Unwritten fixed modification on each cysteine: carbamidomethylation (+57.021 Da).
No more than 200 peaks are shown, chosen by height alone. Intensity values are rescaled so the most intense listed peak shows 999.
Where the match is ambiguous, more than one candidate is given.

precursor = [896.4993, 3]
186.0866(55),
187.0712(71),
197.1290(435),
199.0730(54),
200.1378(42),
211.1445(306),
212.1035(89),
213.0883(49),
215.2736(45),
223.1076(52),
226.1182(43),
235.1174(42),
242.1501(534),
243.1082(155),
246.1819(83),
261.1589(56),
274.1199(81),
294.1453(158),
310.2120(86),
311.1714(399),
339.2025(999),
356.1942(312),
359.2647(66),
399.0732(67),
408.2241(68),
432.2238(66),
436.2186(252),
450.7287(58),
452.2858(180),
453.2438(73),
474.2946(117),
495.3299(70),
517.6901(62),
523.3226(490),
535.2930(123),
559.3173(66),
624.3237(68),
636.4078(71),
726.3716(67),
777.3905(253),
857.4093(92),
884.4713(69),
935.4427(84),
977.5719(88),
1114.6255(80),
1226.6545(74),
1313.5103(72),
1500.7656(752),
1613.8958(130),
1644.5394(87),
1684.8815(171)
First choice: LGANPVPLQLAIGAEEHFTGVVDLVK (fairly high, 90%)
Chemical formula: C123H199N31O36; Explained intensity: 64%; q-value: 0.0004; Order taken from the database: L1-A3, V6-L10, A11-I12, G13-E16, F18-V22, V25-K26
What each peak is:
  242.1501 b3
  243.1082 internal GAN
  246.1819 y2
  310.2120 internal VPL
  311.1714 internal NPV
  339.2025 internal PLQ
  356.1942 b4
  359.2647 y3
  408.2241 internal NPVP
  436.2186 b5-NH3
  452.2858 internal PLQL
  453.2438 b5
  474.2946 y4
  523.3226 internal PLQLA
  535.2930 b6-NH3
  636.4078 internal PLQLAI
  977.5719 y9
  1114.6255 y10
  1226.6545 y11-NH3
  1500.7656 y14
  1684.8815 y16

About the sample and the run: Recorded for this sample: organism: Bacillus sp. The sample was digested using trypsin.